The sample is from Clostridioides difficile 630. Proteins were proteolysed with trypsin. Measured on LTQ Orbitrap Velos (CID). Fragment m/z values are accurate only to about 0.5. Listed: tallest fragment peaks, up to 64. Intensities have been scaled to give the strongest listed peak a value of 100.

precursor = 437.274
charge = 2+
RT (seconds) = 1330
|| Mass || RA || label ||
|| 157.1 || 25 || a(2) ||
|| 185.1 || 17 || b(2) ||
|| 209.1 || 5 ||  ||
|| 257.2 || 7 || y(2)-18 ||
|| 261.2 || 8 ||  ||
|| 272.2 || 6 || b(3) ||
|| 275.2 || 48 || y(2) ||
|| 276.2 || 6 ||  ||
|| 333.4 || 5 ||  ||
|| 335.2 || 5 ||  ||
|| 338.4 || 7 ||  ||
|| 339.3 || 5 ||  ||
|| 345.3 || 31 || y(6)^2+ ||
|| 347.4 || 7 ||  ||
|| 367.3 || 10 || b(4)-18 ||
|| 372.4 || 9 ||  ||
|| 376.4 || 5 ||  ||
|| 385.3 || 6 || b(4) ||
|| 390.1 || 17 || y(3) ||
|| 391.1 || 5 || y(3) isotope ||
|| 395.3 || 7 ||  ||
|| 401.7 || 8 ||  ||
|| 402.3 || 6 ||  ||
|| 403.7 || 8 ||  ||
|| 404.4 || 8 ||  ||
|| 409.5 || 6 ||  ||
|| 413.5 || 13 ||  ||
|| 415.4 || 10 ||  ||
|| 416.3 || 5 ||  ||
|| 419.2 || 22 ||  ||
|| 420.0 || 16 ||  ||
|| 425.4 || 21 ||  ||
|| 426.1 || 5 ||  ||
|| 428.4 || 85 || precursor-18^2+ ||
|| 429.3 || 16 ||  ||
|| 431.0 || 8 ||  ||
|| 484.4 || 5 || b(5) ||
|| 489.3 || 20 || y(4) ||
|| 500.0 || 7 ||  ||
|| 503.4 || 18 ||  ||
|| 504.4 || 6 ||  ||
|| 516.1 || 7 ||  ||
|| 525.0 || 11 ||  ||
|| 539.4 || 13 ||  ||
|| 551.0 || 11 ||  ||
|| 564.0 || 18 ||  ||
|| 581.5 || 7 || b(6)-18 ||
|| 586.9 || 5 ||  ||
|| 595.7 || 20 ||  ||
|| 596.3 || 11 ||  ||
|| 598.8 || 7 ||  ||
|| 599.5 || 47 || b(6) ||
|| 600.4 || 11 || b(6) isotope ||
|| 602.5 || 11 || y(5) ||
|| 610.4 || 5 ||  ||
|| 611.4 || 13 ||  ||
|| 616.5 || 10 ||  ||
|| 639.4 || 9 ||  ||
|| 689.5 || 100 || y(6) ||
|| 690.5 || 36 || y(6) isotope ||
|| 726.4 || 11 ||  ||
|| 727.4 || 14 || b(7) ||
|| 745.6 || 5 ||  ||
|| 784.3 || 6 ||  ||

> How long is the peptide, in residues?
Length: 8 residues.

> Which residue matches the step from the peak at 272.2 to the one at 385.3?
The distance between the peaks is 113.1, which fits the residue mass of leucine or isoleucine (L/I), 113.1.

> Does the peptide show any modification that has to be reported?
None.

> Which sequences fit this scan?
- AISIVDKK | 99%